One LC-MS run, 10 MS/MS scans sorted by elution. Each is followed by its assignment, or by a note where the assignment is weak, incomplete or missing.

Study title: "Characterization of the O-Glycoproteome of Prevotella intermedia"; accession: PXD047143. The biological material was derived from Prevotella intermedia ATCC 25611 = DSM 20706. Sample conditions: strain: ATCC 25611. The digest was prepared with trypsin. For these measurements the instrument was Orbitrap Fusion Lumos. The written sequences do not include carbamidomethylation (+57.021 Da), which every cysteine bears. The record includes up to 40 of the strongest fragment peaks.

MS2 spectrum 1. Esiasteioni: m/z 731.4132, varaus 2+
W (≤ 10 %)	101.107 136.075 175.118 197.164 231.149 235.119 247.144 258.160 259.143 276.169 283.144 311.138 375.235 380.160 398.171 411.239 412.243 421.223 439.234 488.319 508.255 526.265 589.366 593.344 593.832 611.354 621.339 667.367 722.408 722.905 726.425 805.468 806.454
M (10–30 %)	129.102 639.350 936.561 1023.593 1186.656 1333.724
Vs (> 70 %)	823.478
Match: KFYSLPHTIVTR
Probability correct: 99%
Modifications: none | Monoisotopic mass: 1460.8140 Da | Error: -1.5 ppm | Bonds covered: 11 of 11
Fragment annotation: y1 +R 175.12 | y3 +VT 375.24 | y4 +I 488.32 | y5 +T 589.37 | y6 +H 726.43 | y7 +P 823.48 | y7++ 412.24 | y8 +L 936.56 | y9 +S 1023.59 | y11 +FY 1333.72 | y11++ 667.37 | b2 +KF 276.17 | b3 +Y 439.23 | b4 +S 526.27 | b5 +L 639.35 | b10 1186.66 | b10++ 593.83 | y7-H2O 805.47 | y7-NH3 806.45 | b2-H2O 258.16 | b2-NH3 259.14 | b3-H2O 421.22 | b4-H2O 508.26 | b5-H2O 621.34 | a1 101.11 | a3 411.24 | a5 611.35 | prec-H2O++ 722.41 | prec-NH3++ 722.91 | internal PH 235.12 | internal FY-CO 283.14 | internal FY 311.14 | internal FYS-H2O 380.16 | internal FYS 398.17 | immonium Y 136.08

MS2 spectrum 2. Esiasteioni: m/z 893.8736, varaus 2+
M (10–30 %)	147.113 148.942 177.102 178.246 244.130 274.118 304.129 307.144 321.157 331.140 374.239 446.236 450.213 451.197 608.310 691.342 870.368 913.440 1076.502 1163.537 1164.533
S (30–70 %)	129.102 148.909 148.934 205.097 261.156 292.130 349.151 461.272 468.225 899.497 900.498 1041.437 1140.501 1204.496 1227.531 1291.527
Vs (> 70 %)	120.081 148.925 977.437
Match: FGSGFSYGNDM[Oxidation]M[Oxidation]SLNK
Probability correct: 99%
Modifications: oxidation on M11 and oxidation on M12 | Monoisotopic mass: 1785.7338 Da | Error: -0.7 ppm | Bonds covered: 12 of 15
Fragment annotation: y1 +K 147.11 | y2 +N 261.16 | y3 +L 374.24 | y4 +S 461.27 | y5 +M[Oxidation] 608.31 | y7 +DM[Oxidation] 870.37 | y9 +GN 1041.44 | y10 +Y 1204.50 | y11 +S 1291.53 | b2 +FG 205.10 | b3 +S 292.13 | b4 +G 349.15 | y1-H2O 129.10 | y2-NH3 244.13 | y6-CH4SO 691.34 | y9-CH4SO 977.44 | y10-CH4SO 1140.50 | y11-CH4SO 1227.53 | b3-H2O 274.12 | b4-H2O 331.14 | a2 177.10 | a4 321.16 | immonium F 120.08

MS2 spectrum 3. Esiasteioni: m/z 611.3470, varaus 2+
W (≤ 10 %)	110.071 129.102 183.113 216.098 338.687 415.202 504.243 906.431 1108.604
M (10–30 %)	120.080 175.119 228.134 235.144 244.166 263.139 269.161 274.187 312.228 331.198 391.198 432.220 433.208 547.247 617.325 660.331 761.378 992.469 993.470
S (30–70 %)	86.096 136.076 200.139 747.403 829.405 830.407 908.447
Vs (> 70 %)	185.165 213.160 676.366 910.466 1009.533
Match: IVVYAPTFSPK
Probability correct: 99%
Modifications: none | Monoisotopic mass: 1220.6805 Da | Error: -0.9 ppm | Bonds covered: 7 of 10
Fragment annotation: y2 +PK 244.17 | y3 +S 331.20 | y6 +PTF 676.37 | y6++ 338.69 | y7 +A 747.40 | y8 +Y 910.47 | y9 +V 1009.53 | y10 +V 1108.60 | b2 +IV 213.16 | b3 +V 312.23 | y1-H2O 129.10 | a2 185.17 | internal VY-CO 235.14 | internal VY 263.14 | internal YAPT 433.21 | immonium L/I 86.10 | immonium F 120.08 | immonium Y 136.08

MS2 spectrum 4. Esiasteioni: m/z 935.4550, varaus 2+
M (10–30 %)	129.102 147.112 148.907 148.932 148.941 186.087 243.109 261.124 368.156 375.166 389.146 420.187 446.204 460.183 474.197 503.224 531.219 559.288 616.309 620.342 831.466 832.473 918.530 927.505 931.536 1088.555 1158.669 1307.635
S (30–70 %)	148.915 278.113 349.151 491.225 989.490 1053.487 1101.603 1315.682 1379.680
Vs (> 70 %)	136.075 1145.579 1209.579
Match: AAYNAGIGVGMNMNM[Oxidation]VIK
Probability correct: 85%
Modifications: oxidation on M15 | Monoisotopic mass: 1868.8947 Da | Error: +0.4 ppm | Bonds covered: 6 of 17
Fragment annotation: y1 +K 147.11 | y5 620.34 | y9 1053.49 | y11 +GV 1209.58 | y13 +GI 1379.68 | b4 420.19 | b5 +A 491.23 | y1-H2O 129.10 | y9-CH4SO 989.49 | y10-CH4SO 1088.56 | y11-CH4SO 1145.58 | y13-CH4SO 1315.68 | b5-NH3 474.20 | b6-NH3 531.22 | internal NAG 243.11 | internal AYN 349.15 | immonium Y 136.08

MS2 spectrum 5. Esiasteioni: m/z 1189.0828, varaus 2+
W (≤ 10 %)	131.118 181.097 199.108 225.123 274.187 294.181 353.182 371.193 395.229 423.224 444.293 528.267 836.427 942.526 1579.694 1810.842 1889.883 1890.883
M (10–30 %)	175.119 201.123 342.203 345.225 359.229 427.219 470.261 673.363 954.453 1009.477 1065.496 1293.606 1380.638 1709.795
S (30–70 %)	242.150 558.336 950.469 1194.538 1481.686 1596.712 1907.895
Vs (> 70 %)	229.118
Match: IENLPIPFVCCASDIVSGTER
Probability correct: 55%
Fragment annotation: y1 +R 175.12 | y11 1194.54 | y16 1810.84 | y17 +P 1907.90 | y17++ 954.45 | b4 470.26 | y17-H2O 1889.88 | y17-NH3 1890.88 | b2-H2O 225.12

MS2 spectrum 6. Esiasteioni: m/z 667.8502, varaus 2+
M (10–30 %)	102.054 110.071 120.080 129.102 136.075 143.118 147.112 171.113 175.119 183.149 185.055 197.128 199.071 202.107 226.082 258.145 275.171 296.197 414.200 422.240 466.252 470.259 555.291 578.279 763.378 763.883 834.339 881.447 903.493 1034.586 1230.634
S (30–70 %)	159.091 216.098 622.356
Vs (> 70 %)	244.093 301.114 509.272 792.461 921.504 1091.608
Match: NEGLEGIISFQK
Probability correct: 99%
Modifications: none | Monoisotopic mass: 1333.6878 Da | Error: -1.4 ppm | Bonds covered: 9 of 11
Fragment annotation: y1 +K 147.11 | y2 +Q 275.17 | y3 +F 422.24 | y4 +S 509.27 | y5 +I 622.36 | y7 +GI 792.46 | y8 +E 921.50 | y9 +L 1034.59 | y10 +G 1091.61 | b2 +NE 244.09 | b3 +G 301.11 | b4 +L 414.20 | y1-H2O 129.10 | y2-NH3 258.15 | y8-H2O 903.49 | b2-H2O 226.08 | a2 216.10 | internal GL-CO 143.12 | internal GL 171.11 | immonium E 102.05 | immonium F 120.08

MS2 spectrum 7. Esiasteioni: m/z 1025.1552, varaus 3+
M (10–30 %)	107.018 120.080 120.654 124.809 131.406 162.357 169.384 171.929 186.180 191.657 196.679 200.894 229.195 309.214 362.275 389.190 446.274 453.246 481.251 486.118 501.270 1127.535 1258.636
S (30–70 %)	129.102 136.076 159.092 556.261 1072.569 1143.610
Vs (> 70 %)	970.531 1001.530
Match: KEFPINQIPNDWEGM[Oxidation]DAAPESLEIWK
Probability correct: 60%
Fragment annotation: y3 +IWK 446.27 | y8 1001.53 | y8++ 501.27 | y9 +A 1072.57 | y10 +A 1143.61 | y11 +D 1258.64 | b8 970.53 | y1-H2O 129.10 | internal PINQ 453.25 | internal PESLE 556.26 | immonium F 120.08 | immonium W 159.09

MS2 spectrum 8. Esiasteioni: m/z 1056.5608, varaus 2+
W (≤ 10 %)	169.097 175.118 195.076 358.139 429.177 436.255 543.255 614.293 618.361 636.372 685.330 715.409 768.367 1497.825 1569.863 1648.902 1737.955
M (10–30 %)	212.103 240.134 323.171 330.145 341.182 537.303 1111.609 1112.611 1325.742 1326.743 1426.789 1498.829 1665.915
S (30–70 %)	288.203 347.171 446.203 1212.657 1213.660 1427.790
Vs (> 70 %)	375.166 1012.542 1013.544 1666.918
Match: QGYAPAATIQVPAEAAAVDLR
Probability correct: 85%
Modifications: none | Monoisotopic mass: 2111.1011 Da | Error: +2.8 ppm | Bonds covered: 5 of 20 | Protein match: Trypsin (CTI16_05770, A0AAJ3RKW2)
Fragment annotation: y1 +R 175.12 | y2 +L 288.20 | y7 715.41 | y10 +PAE 1012.54 | y11 +V 1111.61 | y10 13C 1013.54 | y11 13C 1112.61

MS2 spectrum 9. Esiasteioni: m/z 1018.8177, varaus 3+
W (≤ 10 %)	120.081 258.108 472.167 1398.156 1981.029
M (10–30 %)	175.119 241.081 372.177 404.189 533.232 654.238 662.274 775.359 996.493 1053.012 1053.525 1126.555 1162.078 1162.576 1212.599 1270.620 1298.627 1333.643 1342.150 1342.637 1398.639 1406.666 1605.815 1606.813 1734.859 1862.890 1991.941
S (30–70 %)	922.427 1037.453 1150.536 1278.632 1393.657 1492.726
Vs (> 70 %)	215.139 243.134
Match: IEESGDTAFLEQELVDKLDFLEENDR
Probability correct: 99%
Modifications: none | Monoisotopic mass: 3053.4353 Da | Error: -1.3 ppm | Bonds covered: 20 of 25 | Protein match: DNA-directed RNA polymerase subunit beta' (rpoC, A0A2G9IHY2)
Fragment annotation: y1 +R 175.12 | y3 +ND 404.19 | y4 +E 533.23 | y5 +E 662.27 | y6 +L 775.36 | y7 +F 922.43 | y8 +D 1037.45 | y9 +L 1150.54 | y10 +K 1278.63 | y11 +D 1393.66 | y12 +V 1492.73 | y13 +L 1605.82 | y14 +E 1734.86 | y16 +EQ 1991.94 | y18++ +FL 1126.56 | y19++ +A 1162.08 | y20++ +T 1212.60 | y22++ +GD 1298.63 | y23++ +S 1342.15 | y24++ +E 1406.67 | b2 +IE 243.13 | b3 +E 372.18 | y24-NH3++ 1398.16 | a2 215.14 | internal EQ 258.11 | immonium F 120.08 | y19++ 13C 1162.58 | y13 13C 1606.81

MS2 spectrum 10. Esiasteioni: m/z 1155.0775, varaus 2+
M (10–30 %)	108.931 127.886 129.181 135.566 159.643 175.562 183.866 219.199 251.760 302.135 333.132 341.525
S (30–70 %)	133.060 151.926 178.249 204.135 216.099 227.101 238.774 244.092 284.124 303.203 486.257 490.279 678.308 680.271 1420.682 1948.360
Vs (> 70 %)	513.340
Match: DQITGYLVDNDGMINFPIVGK
Probability correct: 90%
Modifications: none | Monoisotopic mass: 2308.1409 Da | Error: -0.2 ppm | Bonds covered: 5 of 20
Fragment annotation: y2 +GK 204.14 | y3 +V 303.20 | y5 +PI 513.34 | b2 +DQ 244.09 | b6 678.31 | a2 216.10